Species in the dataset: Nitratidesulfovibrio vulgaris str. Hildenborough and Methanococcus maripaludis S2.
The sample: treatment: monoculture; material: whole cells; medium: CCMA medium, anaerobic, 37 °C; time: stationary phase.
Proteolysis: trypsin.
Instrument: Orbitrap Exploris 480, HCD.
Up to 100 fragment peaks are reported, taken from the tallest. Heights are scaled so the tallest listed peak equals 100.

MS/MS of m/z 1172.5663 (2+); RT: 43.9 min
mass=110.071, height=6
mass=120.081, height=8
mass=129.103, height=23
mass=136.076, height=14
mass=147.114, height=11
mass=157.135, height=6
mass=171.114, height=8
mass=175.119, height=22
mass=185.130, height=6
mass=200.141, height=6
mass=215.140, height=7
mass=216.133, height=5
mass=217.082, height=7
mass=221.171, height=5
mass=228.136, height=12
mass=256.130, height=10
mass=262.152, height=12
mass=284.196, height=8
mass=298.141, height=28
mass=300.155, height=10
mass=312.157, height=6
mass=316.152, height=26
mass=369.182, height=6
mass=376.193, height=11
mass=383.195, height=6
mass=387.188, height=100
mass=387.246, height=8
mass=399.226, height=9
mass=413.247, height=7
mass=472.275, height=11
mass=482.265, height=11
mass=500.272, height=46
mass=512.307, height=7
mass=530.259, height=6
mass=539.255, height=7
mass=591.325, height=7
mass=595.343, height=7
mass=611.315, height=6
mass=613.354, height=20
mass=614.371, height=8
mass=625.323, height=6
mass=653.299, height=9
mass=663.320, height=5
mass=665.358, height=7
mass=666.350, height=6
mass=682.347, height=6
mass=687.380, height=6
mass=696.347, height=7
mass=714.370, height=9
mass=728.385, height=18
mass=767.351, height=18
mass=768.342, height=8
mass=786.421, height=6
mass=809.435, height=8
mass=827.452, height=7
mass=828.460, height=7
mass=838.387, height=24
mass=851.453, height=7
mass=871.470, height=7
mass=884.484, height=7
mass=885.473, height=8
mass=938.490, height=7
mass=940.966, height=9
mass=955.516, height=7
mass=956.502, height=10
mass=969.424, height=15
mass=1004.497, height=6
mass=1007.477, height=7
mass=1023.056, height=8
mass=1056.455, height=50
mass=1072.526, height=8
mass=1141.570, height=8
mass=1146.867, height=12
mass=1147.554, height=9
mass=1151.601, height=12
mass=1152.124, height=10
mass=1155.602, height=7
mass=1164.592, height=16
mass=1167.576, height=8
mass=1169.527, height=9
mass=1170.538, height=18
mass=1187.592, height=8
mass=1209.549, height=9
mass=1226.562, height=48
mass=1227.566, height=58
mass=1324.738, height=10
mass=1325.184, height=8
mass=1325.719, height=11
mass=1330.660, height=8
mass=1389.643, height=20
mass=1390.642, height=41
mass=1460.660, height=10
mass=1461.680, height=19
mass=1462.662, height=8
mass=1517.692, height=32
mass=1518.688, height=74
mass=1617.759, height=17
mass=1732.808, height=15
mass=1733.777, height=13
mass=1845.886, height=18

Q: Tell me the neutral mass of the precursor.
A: The calculation (m/z − 1.00728) × 2 returns 2343.118 Da.

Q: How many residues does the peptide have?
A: 22 residues.

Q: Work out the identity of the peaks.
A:
| m/z | ion |
|---|---|
| 136.076 | imm. Y |
| 157.135 | internal AI-CO |
| 171.114 | internal VA |
| 175.119 | y1 |
| 185.130 | internal AI |
| 217.082 | b2 |
| 228.136 | internal VGA |
| 262.152 | y2 |
| 284.196 | internal VAI |
| 298.141 | b3-H2O |
| 316.152 | b3 |
| 369.182 | b4-H2O |
| 376.193 | y3 |
| 387.188 | b4 |
| 472.275 | a5 |
| 482.265 | b5-H2O |
| 500.272 | b5 |
| 539.255 | y4 |
| 595.343 | b6-H2O |
| 613.354 | b6 |
| 653.299 | y5 |
| 728.385 | b7 |
| 767.351 | y6 |
| 809.435 | b8-H2O |
| 827.452 | b8 |
| 828.460 | b8 M+1 |
| 838.387 | y7 |
| 884.484 | b9 |
| 955.516 | b10 |
| 969.424 | y8 |
| 1056.455 | y9 |
| 1169.527 | y10 |
| 1209.549 | y11-NH3 |
| 1226.562 | y11 |
| 1227.566 | y11 M+1 |
| 1389.643 | y12 |
| 1460.660 | y13 |
| 1517.692 | y14 |

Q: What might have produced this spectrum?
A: DTVAILDVGAYGISMANNYNSR 0.99

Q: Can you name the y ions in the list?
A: y1, y2, y3, y4, y5, y6, y7, y8, y9, y10, y11, y12, y13 and y14.